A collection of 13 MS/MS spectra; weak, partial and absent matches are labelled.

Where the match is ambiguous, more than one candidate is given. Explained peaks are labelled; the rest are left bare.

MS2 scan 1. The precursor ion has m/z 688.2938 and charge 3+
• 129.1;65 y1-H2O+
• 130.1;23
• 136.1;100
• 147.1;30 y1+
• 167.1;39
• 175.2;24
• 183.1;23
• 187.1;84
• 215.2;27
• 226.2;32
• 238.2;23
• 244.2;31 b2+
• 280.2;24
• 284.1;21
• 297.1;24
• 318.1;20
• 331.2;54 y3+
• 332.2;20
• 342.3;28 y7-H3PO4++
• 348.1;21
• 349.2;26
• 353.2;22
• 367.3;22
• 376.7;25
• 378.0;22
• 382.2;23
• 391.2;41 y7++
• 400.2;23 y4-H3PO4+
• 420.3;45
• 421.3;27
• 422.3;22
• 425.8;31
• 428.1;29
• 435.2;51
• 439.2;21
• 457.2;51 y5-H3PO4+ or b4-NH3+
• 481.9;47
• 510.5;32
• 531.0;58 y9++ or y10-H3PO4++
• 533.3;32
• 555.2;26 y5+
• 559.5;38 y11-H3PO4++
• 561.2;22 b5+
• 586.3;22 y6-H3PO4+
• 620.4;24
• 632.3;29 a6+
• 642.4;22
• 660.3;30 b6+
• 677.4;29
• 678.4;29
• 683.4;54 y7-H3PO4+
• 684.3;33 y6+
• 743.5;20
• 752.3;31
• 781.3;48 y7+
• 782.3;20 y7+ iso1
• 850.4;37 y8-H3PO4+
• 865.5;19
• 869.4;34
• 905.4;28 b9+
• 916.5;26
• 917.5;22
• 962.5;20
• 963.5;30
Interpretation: DKTESVTSGPLS(ph)PEGS(ph)PSK, high, 95%

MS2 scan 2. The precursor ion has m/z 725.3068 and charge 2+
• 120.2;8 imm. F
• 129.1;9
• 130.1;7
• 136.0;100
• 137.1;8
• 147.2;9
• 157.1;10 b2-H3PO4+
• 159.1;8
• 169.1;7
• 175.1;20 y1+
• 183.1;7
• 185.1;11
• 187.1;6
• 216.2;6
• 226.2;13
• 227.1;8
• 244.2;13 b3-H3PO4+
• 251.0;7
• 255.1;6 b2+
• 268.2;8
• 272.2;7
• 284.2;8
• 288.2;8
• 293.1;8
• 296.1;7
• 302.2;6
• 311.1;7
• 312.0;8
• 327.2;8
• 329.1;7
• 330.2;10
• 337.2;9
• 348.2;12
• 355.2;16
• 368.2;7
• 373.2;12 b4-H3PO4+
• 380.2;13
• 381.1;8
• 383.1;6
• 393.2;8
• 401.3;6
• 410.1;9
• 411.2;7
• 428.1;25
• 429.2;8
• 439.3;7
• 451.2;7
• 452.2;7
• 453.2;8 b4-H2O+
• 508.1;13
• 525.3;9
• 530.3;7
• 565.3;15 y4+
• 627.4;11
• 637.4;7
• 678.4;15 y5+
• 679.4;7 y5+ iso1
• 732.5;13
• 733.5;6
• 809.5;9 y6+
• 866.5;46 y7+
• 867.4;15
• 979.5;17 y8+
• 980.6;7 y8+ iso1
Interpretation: SS(ph)SELGMIFNER, moderate, 65%; or S(ph)SSELGMIFNER, very low, 30%; or SSS(ph)ELGMIFNER, very low, 5%
Positional isomers that this scan does not fully resolve.

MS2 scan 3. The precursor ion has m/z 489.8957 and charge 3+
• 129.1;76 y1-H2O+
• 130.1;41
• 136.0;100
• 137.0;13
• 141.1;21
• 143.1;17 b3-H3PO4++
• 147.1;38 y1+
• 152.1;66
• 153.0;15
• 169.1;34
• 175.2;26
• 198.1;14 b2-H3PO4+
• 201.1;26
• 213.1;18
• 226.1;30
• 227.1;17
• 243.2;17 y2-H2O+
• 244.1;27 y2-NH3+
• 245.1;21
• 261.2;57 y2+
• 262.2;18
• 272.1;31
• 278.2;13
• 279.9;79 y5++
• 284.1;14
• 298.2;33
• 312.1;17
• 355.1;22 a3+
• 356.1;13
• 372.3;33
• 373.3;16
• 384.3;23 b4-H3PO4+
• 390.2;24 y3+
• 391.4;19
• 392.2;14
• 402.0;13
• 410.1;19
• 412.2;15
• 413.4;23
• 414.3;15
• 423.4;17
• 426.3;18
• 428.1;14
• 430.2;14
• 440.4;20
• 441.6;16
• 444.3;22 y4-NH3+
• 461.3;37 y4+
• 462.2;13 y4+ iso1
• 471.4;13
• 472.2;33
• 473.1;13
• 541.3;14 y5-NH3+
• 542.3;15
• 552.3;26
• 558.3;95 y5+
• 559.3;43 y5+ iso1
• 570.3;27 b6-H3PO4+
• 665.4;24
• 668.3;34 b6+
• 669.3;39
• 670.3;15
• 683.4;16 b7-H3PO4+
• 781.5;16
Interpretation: KS(ph)SVEGLEPAENK, low, 50%; or KSS(ph)VEGLEPAENK, low, 50%
Positional isomers that this scan does not fully resolve.

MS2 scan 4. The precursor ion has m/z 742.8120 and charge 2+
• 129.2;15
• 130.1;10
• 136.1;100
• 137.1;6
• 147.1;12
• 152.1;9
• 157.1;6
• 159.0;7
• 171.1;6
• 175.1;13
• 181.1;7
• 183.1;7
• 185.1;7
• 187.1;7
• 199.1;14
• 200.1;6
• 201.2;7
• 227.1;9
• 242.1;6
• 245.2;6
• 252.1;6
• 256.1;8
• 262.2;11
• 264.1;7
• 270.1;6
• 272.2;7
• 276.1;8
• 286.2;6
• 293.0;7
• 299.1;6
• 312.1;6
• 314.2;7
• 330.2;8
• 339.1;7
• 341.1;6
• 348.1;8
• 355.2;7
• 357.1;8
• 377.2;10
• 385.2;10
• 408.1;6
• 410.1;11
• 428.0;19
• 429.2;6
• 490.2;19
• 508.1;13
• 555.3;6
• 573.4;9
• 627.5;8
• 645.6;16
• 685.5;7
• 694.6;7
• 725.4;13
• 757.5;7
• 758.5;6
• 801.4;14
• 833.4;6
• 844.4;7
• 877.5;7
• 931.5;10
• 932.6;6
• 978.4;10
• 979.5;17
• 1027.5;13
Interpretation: none found

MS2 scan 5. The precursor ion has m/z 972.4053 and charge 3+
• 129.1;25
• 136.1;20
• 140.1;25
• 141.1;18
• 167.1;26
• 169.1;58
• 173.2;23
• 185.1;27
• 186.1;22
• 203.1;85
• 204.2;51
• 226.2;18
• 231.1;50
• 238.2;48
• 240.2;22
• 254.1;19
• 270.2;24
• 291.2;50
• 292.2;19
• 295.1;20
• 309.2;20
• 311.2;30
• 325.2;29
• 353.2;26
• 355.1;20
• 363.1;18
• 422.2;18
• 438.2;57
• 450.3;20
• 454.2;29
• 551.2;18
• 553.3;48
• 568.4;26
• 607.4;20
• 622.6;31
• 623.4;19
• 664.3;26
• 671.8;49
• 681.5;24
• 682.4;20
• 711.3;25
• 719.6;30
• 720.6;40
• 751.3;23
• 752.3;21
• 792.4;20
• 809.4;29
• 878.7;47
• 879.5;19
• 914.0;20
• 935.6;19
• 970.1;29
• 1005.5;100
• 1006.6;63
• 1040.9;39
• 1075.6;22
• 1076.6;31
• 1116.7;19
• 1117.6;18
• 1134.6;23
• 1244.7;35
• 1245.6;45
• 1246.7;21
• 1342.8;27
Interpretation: none found

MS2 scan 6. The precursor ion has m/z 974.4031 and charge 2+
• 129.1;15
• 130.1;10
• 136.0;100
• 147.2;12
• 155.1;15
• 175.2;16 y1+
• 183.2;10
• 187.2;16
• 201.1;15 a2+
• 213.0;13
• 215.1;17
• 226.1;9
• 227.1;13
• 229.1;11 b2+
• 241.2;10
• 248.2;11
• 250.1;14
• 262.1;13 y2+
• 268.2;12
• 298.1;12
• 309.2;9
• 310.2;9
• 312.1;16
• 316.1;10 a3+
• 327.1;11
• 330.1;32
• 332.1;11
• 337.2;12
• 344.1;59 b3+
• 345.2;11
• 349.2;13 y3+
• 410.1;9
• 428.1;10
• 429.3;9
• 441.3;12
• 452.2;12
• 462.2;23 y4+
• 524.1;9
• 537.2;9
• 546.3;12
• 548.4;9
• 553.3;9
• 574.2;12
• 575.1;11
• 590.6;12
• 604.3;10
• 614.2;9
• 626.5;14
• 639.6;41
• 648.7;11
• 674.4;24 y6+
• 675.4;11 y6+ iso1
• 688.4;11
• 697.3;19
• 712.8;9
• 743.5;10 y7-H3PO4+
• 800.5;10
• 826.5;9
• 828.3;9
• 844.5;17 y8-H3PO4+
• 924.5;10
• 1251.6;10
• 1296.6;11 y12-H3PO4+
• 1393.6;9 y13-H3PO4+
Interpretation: IDDIPGLS(ph)DTS(ph)PDLSSR, moderate, 75%; or IDDIPGLS(ph)DT(ph)SPDLSSR, very low, 10%; or IDDIPGLSDT(ph)S(ph)PDLSSR, very low, 10%
Positional isomers that this scan does not fully resolve.

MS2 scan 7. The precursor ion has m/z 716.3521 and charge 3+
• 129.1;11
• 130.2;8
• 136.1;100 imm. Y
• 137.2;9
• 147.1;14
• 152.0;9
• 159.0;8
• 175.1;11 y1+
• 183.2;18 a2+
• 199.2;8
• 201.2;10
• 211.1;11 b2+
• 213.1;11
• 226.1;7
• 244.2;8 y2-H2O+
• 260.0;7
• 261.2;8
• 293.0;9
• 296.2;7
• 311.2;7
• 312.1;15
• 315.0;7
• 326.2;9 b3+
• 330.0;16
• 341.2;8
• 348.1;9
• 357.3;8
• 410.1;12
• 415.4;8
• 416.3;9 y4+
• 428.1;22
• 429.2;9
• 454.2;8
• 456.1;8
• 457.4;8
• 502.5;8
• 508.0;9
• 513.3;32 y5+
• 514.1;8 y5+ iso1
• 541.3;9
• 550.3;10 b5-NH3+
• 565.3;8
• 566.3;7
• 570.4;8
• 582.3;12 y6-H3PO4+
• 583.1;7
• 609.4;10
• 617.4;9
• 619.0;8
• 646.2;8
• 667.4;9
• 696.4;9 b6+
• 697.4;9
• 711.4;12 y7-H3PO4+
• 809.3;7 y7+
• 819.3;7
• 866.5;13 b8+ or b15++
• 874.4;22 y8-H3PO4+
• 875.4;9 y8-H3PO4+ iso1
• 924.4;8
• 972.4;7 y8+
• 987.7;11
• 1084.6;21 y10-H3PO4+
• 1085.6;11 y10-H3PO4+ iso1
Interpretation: LPDLQEIGVPLYES(ph)PPGSR, very high, 99%

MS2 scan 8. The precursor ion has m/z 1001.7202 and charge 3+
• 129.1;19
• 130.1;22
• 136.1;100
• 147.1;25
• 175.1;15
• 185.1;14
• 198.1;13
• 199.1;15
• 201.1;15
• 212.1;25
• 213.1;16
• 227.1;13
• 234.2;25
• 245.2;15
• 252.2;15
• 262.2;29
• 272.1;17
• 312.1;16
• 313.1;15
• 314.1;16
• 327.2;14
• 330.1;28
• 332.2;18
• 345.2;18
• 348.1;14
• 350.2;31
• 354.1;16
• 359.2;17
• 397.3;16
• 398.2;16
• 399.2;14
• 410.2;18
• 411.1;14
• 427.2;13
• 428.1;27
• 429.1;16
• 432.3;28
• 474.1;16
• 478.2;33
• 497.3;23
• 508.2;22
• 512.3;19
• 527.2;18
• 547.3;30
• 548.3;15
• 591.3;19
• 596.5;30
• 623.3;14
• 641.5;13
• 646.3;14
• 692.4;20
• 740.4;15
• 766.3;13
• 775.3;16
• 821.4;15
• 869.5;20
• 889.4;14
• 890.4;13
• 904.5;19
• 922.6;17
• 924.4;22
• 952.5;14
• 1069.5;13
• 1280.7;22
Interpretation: none found

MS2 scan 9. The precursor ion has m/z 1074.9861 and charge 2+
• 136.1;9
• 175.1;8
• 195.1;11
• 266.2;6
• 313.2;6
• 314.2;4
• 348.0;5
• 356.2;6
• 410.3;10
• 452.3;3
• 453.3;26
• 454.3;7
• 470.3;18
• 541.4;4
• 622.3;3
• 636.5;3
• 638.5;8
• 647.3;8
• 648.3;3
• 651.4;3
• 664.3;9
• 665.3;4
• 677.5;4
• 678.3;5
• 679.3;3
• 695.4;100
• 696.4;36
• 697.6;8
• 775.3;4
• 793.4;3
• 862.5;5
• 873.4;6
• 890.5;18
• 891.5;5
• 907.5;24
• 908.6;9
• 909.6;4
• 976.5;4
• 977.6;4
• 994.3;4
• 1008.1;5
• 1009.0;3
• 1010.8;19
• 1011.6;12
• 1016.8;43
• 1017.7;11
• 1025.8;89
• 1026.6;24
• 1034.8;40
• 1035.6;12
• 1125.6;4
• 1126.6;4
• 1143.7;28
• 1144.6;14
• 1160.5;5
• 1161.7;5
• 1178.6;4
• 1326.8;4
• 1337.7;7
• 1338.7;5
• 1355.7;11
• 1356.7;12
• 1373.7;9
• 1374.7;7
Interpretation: none found

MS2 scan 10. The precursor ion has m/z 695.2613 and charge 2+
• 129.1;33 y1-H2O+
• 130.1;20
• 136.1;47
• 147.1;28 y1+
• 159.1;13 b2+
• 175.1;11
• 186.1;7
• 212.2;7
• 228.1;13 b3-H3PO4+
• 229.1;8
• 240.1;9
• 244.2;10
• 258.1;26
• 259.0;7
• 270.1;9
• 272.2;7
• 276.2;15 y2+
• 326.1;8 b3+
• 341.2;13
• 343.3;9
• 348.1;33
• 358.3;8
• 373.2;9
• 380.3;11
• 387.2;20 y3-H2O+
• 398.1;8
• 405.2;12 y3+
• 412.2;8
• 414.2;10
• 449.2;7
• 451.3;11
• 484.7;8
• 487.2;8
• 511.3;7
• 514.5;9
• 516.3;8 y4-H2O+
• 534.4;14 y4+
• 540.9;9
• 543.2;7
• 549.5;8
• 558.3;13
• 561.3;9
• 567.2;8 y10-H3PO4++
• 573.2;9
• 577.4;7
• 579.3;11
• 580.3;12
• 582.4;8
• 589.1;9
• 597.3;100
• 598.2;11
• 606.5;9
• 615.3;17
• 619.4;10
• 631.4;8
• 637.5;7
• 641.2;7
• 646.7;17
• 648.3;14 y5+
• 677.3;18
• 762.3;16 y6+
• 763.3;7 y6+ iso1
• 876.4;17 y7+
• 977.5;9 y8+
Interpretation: TGS(ph)STNNNEEEK, moderate, 80%; or TGSS(ph)TNNNEEEK, very low, 15%
Positional isomers that this scan does not fully resolve.

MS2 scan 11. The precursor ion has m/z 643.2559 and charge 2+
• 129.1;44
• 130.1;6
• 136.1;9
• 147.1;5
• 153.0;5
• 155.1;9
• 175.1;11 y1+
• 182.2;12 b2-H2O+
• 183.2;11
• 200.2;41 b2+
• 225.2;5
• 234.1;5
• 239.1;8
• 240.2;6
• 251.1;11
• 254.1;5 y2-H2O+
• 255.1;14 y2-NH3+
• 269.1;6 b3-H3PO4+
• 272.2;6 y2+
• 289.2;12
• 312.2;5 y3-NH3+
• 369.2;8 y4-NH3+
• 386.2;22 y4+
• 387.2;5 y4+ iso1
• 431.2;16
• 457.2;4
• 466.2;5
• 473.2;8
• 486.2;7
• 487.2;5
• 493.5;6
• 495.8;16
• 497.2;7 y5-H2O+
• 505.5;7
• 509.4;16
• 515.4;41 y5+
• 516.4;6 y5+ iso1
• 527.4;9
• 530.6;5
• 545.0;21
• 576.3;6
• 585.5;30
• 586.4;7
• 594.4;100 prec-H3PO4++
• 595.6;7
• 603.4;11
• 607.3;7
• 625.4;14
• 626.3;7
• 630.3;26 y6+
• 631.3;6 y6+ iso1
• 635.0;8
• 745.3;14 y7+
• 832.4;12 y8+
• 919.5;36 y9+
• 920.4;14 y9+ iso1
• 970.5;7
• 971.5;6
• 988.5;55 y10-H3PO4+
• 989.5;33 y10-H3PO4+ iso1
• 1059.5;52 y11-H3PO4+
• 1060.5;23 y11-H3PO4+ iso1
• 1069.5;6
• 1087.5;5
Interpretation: KAS(ph)SSDDEGGPR, moderate, 80%; or KASS(ph)SDDEGGPR, very low, 15%
Positional isomers that this scan does not fully resolve.

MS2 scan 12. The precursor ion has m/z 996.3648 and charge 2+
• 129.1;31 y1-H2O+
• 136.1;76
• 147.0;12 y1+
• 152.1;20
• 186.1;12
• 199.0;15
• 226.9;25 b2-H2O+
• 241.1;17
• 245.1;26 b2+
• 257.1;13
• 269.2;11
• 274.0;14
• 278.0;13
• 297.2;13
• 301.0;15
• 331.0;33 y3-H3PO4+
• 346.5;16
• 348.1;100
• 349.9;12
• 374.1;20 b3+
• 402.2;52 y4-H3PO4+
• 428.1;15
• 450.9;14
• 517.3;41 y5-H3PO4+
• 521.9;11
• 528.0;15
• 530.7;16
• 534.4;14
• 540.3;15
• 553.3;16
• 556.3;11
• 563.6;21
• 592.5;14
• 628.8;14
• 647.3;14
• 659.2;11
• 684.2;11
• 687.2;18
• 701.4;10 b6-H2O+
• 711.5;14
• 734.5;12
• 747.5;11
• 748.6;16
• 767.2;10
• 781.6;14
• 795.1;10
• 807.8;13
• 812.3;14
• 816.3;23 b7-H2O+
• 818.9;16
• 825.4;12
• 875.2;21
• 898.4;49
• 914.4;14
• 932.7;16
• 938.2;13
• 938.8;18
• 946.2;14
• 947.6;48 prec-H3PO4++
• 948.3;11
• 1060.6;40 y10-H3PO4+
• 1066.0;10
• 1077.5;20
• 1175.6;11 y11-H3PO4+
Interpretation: EDEEDTDGKKDDDAS(ph)DK, very high, 99%

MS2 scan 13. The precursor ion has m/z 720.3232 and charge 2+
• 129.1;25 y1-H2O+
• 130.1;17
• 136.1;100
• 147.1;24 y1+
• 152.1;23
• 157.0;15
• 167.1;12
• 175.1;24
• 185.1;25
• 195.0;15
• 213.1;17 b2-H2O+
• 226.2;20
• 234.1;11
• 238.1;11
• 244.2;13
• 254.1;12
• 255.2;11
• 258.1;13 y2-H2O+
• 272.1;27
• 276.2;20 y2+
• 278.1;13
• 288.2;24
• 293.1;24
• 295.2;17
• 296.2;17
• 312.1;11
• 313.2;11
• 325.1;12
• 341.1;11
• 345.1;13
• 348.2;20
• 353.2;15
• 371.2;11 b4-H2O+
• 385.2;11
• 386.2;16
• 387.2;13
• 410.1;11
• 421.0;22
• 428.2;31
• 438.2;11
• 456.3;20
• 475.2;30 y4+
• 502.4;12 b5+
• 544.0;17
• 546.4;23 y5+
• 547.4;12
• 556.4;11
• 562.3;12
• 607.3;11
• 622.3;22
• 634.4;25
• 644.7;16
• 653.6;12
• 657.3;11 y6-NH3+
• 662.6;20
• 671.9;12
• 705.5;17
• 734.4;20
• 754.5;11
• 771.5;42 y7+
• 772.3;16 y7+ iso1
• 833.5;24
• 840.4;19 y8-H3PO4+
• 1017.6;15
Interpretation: ETTGLS(ph)PQAAQEK, high, 95%

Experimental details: The material is from Mus musculus. The instrument used was Orbitrap Fusion Lumos. Expect fragment mass errors of up to 0.5 m/z.